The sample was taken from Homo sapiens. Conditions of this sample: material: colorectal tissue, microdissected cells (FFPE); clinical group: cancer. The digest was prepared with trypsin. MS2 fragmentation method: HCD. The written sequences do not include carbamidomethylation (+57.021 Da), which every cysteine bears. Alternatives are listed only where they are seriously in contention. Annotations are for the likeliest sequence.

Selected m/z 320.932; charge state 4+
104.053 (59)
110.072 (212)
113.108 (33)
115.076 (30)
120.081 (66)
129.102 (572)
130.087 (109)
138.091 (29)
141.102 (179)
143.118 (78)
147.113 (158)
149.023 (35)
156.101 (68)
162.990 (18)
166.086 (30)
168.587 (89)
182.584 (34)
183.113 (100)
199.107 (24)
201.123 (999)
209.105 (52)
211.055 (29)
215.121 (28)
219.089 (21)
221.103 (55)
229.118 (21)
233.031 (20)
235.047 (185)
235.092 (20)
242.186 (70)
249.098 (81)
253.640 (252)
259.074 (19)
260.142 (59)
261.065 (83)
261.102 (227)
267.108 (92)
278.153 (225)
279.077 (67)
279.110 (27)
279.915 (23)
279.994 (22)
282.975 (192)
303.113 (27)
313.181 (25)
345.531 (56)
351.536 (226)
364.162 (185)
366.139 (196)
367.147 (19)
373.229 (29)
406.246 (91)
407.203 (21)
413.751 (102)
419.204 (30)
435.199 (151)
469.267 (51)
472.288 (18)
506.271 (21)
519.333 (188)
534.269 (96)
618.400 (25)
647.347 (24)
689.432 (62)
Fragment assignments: [(147.113, "y1"), (278.153, "y2"), (406.246, "y3"), (519.333, "y4"), (618.400, "y5"), (689.432, "y6"), (413.751, "y7++"), (351.536, "y9+++"), (229.118, "b2"), (129.102, "y1-H2O"), (130.087, "y1-NH3"), (260.142, "y2-H2O"), (469.267, "y8-H2O++"), (201.123, "a2"), (364.162, "PEH internal"), (373.229, "LKM internal"), (435.199, "PEHA internal"), (534.269, "PEHAV internal"), (647.347, "PEHAVL internal"), (104.053, "immonium M"), (110.072, "immonium H")]
Putative peptide: DLPEHAVLKMK
Confidence: 0.99
PTMs: none
Formula: C57H97N15O16S
Share of listed intensity explained: 57%
Backbone bonds with an ion: 8 of 10
Measured neutral mass: 1279.699 Da
Order taken from the database: D1-L2, P3-E4